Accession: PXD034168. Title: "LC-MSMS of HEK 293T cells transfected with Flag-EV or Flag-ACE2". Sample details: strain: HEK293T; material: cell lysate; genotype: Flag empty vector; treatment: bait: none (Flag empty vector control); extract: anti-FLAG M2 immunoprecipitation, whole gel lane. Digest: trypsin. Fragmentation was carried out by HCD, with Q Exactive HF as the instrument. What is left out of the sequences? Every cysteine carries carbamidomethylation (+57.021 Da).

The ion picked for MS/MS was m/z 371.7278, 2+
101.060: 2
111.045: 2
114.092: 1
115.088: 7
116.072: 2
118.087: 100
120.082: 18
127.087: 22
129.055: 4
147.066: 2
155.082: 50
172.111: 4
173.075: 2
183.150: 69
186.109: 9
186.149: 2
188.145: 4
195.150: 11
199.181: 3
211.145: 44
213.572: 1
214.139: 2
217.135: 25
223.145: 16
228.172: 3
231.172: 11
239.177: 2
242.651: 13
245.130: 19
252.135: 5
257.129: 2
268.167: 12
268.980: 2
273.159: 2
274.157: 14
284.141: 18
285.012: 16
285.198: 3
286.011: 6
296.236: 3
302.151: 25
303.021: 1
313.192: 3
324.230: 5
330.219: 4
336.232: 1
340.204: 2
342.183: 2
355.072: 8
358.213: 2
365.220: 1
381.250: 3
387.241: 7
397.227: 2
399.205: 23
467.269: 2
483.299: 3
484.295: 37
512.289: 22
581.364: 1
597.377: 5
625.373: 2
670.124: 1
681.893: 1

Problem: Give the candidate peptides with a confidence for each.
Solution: GPFPIIV (prob. 95%)

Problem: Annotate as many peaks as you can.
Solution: 118.087 = y1; 183.150 = internal-PI-28; 155.082 = b2; 211.145 = internal-PI; 484.295 = a5; 217.135 = internal-PF-28; 302.151 = b3; 399.205 = b4; 512.289 = b5; 127.087 = a2; 245.130 = internal-PF; 120.082 = imm F; 284.141 = b3-18; 274.157 = a3; 231.172 = y2; 324.230 = internal-PII; 597.377 = a6; 342.183 = internal-PFP; 625.373 = b6; 358.213 = internal-FPI

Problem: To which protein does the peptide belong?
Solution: Beta-casein (CSN2, P02666, Bos taurus), residues 218 to 224.